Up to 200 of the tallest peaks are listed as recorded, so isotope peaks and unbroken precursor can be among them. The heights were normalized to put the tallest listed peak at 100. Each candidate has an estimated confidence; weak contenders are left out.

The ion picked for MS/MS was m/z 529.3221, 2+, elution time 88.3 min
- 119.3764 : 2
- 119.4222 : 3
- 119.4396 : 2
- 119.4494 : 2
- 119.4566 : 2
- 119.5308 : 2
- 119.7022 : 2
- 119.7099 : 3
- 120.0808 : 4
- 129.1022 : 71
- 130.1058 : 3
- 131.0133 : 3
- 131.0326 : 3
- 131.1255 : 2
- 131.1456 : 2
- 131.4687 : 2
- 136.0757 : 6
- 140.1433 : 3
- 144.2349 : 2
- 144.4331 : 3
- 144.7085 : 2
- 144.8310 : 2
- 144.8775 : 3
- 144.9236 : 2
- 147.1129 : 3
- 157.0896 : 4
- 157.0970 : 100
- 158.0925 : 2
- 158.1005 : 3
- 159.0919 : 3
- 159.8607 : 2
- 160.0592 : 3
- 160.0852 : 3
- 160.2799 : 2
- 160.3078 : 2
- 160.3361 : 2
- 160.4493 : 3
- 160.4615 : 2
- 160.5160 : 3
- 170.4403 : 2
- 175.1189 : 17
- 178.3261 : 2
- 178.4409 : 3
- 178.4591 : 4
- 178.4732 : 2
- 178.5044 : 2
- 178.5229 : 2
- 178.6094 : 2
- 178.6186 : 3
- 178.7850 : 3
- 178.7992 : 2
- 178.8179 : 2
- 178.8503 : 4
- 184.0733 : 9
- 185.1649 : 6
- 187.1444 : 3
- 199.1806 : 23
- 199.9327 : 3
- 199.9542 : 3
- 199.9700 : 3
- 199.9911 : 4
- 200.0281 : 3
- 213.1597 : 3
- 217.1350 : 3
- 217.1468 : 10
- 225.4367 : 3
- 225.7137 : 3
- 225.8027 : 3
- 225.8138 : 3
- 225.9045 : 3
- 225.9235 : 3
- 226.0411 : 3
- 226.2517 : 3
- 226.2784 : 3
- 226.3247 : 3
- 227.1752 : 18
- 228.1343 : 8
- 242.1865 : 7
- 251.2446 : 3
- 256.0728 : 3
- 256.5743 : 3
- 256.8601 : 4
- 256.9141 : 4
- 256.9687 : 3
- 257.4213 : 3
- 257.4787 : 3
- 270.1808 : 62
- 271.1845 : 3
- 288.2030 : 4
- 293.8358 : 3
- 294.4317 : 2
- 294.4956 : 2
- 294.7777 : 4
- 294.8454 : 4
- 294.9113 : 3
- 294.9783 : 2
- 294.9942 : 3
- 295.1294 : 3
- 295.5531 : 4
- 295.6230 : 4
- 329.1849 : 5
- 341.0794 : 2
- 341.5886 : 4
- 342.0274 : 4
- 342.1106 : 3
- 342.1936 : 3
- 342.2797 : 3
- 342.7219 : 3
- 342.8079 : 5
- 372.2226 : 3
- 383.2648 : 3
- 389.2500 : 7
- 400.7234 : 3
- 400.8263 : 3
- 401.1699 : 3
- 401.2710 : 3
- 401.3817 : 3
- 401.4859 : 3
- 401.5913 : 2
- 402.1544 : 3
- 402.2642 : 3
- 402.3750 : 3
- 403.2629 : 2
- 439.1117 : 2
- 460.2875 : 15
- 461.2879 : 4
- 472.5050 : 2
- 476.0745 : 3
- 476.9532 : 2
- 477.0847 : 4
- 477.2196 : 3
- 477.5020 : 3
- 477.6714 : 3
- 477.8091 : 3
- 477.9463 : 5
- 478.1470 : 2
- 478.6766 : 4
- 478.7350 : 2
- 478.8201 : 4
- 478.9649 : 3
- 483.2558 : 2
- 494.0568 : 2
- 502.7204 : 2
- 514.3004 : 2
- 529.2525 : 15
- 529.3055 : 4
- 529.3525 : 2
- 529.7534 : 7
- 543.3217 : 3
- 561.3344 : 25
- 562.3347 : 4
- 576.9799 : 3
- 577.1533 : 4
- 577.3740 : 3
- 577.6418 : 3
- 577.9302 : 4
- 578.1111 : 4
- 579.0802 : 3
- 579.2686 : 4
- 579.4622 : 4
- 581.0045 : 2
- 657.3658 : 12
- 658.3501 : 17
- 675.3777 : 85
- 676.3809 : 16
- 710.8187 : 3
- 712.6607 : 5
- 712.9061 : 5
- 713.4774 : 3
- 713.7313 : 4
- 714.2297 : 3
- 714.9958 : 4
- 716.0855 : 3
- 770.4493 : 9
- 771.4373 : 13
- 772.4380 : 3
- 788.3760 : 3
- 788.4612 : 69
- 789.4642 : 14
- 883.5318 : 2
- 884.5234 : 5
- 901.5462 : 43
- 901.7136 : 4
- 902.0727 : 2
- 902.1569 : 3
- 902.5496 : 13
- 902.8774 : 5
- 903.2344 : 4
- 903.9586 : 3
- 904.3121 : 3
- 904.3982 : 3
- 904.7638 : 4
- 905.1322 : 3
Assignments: b1 157.10, y6 675.38, a1 129.10, y7 788.46, b2 270.18, y8 901.55, y5 561.33, internal-LL-CO 199.18, internal-LL 227.18, y1 175.12, y6-NH3 658.35, y6 isotope 676.38, y4 460.29, y7 isotope 789.46, y7-NH3 771.44, y6-H2O 657.37, internal-LN 228.13, a2 242.19, y3 389.25, y6-H2O 2+ 329.18, y8-NH3 884.52, y2 288.20, y4 isotope 461.29, y5 isotope 562.33, a1 isotope 130.11, b3 383.26, y7-NH3 isotope 772.44, y3-NH3 372.22, b2 isotope 271.18, b1 isotope 158.10, y5-H2O 543.32, b8 883.53
Sequences that fit: {"[+43.0058]-ILLNTATLR": 0.85}
Chemical formula: C46H84N14O14
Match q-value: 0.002
Protein: Elongation factor 3 (A0A0F7SH72)
Species: Phaffia rhodozyma
Precursor neutral mass: 1056.630 Da
Order taken from the database: none

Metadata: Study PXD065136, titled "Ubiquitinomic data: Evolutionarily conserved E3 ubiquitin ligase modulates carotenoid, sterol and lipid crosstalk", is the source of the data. The sample is from Phaffia rhodozyma. Sample conditions: strain: CBS 6938; genotype: wild type; material: cells; time: 12 h culture; extract: K-ε-GG ubiquitin remnant peptide enrichment. Cleavage enzyme: trypsin. Fragmentation by HCD; spectra measured on Q Exactive HF-X.